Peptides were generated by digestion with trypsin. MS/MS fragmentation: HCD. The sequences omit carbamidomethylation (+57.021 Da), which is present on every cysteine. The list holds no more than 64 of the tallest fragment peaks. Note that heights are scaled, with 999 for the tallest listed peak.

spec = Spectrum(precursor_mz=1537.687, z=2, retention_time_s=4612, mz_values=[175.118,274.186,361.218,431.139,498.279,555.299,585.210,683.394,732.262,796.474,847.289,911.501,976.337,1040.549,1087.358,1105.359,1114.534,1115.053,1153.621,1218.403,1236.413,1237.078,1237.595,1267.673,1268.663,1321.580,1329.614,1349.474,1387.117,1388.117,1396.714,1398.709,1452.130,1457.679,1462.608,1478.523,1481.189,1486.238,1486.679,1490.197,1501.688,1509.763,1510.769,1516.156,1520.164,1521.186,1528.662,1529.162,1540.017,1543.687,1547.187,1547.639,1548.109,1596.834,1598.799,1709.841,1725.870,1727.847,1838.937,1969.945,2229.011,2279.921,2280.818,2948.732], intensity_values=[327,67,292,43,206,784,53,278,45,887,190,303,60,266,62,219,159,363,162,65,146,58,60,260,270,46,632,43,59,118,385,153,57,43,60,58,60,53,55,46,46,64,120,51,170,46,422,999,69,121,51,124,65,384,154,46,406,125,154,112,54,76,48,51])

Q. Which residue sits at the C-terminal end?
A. Residue: arginine (R).

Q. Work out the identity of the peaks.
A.
- y(1)+, 175.118
- y(2)+, 274.186
- y(3)+, 361.218
- int(EDGE), 431.139
- y(4)+, 498.279
- y(5)+, 555.299
- b(6)-H2O+, 585.210
- y(6)+, 683.394
- b(7)+, 732.262
- y(7)+, 796.474
- b(8)+, 847.289
- y(8)+, 911.501
- b(9)+, 976.337
- y(9)+, 1040.549
- b(10)-H2O+, 1087.358
- b(10)+, 1105.359
- y(19)++, 1114.534
- y(10)+, 1153.621
- b(11)-H2O+, 1218.403
- b(11)+, 1236.413
- y(11)+, 1267.673
- y(23)++, 1329.614
- y(24)++, 1387.117
- y(12)+, 1396.714
- b(13)+, 1478.523
- precursor-H2O++, 1528.662
- precursor-NH3++, 1529.162
- y(14)+, 1596.834
- y(15)+, 1725.870
- y(16)+, 1838.937

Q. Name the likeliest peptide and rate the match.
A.
1) ATEDGEEDEEMIESIENLEDLKGHSVR (confidence 99%)

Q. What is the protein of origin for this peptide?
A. DNA replication licensing factor MCM2 (MCM2, P49736), residues 157 to 183.

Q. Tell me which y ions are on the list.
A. y1, y2, y3, y4, y5, y6, y7, y8, y9, y10, y11, y12, y14, y15, y16, y19, y23 and y24.